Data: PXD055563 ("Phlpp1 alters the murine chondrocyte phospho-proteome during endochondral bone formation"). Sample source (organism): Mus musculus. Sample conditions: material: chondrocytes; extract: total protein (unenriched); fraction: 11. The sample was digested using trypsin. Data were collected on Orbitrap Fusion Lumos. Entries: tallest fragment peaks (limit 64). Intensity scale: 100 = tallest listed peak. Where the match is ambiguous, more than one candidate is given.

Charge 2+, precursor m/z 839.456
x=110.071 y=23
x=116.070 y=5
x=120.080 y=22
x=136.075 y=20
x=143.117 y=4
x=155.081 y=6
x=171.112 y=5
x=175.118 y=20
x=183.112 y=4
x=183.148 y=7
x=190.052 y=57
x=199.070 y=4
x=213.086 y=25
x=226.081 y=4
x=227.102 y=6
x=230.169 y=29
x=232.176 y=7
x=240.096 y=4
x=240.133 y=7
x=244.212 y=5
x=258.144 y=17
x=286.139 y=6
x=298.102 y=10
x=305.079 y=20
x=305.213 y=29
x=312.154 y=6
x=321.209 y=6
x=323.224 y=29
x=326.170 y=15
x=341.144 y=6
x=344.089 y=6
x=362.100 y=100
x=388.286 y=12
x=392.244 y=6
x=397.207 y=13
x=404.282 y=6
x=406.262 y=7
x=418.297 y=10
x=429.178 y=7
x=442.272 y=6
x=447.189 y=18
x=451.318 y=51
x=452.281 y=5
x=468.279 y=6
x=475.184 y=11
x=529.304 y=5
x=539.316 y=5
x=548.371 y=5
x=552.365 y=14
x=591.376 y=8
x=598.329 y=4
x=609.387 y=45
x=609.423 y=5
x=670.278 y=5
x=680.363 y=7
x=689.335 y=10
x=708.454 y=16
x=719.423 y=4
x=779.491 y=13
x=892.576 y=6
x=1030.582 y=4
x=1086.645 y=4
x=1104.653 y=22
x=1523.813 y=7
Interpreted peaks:
143.117 internal-GI-CO
171.112 internal-GI
190.052 b1
213.086 internal-PD
240.133 internal-VGT-H2O
258.144 internal-VGT
286.139 internal-DGI
298.102 b3-CH4SO
305.079 b2
305.213 cleaved tag
312.154 internal-VPD
326.170 internal-PDI
344.089 b3-H2O
362.100 b3
397.207 internal-PDIA
447.189 a4
451.318 y1
475.184 b4
552.365 y2
591.376 y3-H2O
609.387 y3
708.454 y4
779.491 y5
892.576 y6
1086.645 y8-H2O
1104.653 y8
Putative peptide: (+42.01)-M(+15.99)DGIVPDIAVGTK(+304.21) [0.99]
Formula: C67[13C]7H125N15[15N]2O24S
Bonds covered: 11 of 12
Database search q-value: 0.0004
Protein match: Polypyrimidine tract-binding protein 1 (Ptbp1, P17225)
Taxon: Mus musculus
Residues the ladder does not order: P6-D7